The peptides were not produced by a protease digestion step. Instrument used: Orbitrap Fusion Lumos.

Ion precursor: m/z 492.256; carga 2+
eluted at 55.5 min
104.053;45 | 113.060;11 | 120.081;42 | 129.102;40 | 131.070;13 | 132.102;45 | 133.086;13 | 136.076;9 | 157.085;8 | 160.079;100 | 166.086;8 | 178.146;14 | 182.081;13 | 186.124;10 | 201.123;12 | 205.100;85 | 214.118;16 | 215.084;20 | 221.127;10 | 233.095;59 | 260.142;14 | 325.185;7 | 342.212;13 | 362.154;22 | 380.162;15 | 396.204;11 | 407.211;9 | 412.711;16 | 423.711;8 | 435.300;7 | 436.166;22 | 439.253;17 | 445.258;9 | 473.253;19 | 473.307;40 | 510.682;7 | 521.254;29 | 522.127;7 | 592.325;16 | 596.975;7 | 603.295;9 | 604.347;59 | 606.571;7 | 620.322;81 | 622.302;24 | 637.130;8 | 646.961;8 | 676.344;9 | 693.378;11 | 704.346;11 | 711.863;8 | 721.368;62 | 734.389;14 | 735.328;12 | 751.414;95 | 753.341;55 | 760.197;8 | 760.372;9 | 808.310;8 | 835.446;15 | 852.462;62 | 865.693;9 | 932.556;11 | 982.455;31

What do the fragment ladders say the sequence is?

Precursor record: m/z 492.256 | charge 2+ | neutral mass 982.497 Da.

For the y series, read from the C-terminus and start from water plus a proton (19.018):
y1 132.102: +113.084 = L/I
y? 473.307: +341.205 = an open gap
y? 604.347: +131.040 = M
y? 751.414: +147.067 = F
y? 852.462: +101.048 = T
Step from the last y ion to MH+: 131.04 = M

b series | from N-terminus | start H+ (1.007):
b2 233.095: +232.088 = a gap that fits M + T (order open)
b3 380.162: +147.067 = F
b? 753.341: +373.179 = an open gap
Delta mass, final b ion to full peptide (MH+ minus water): 212.15 = a gap that fits L/I + V (order open)

Given the precursor mass, the b ion at 753.341 and the y ion at 473.307 break bonds that are 242.14 apart: a gap that fits E + L/I, or K + N (order open)
Given the precursor mass, the b ion at 753.341 and the y ion at 132.102 break bonds that are 99.07 apart: V

Reading, N- to C-terminus: MTFM{242.14}VL (unresolved stretches are given as masses). Read L as L or I.

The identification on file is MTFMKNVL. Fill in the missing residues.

KN accounts for the 242.14 gap (calc. 242.138).
Peptide mass: 982.498 Da (calculated).

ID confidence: secure, 99%
Peaks accounted for: 104.05 imm M | 120.08 imm F | 132.10 y(1) | 186.12 internal NV-CO | 205.10 a(2) | 214.12 internal NV | 215.08 b(2)-H2O | 233.10 b(2) | 260.14 internal MK | 342.21 internal KNV | 362.15 b(3)-H2O | 380.16 b(3) | 407.21 internal FMK | 473.25 internal MKNV | 473.31 y(4) | 521.25 internal FMKN | 604.35 y(5) | 734.39 y(6)-NH3 | 735.33 b(6)-H2O | 751.41 y(6) | 753.34 b(6) | 852.46 y(7)